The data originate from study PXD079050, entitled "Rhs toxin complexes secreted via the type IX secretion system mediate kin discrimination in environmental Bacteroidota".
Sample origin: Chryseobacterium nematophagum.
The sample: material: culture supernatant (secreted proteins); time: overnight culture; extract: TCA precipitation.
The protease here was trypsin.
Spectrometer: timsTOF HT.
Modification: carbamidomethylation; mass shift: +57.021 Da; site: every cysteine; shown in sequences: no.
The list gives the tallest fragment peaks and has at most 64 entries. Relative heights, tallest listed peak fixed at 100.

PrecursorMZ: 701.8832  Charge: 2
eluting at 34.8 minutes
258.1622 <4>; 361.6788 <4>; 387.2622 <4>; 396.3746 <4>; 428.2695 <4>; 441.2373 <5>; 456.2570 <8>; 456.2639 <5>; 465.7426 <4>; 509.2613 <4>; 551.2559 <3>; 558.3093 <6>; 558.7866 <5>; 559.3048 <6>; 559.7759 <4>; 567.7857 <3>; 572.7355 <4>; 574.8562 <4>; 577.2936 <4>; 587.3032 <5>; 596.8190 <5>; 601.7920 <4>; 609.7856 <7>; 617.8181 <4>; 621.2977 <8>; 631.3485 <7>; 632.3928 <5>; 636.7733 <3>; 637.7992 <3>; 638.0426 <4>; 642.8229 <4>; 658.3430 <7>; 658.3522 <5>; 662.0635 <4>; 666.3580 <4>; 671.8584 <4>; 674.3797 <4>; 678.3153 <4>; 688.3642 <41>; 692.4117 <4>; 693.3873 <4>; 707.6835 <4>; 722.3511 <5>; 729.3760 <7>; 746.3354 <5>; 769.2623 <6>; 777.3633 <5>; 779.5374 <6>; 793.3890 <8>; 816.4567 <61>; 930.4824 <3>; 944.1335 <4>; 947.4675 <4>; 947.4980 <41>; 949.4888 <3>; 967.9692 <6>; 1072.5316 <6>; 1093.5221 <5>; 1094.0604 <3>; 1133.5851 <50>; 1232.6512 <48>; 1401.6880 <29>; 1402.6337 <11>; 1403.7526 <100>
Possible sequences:
#1 AVVWMKGDEIVR 99%
Mods: none; Formula: C63H103N17O17S; Intensity explained: 44%; Bond coverage: 7 of 11; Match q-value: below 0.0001; Observed mass: 1401.752 Da; Residues the ladder does not order: D8-R12
Fragment annotation: 428.2695 -> a4, 456.2639 -> b4, 465.7426 -> y8-NH3++, 558.7866 -> y9-NH3++, 559.3048 -> a5, 587.3032 -> b5, 631.3485 -> y5, 666.3580 -> y11++, 688.3642 -> y6, 816.4567 -> y7, 930.4824 -> y8-NH3, 947.4980 -> y8, 1133.5851 -> y9, 1232.6512 -> y10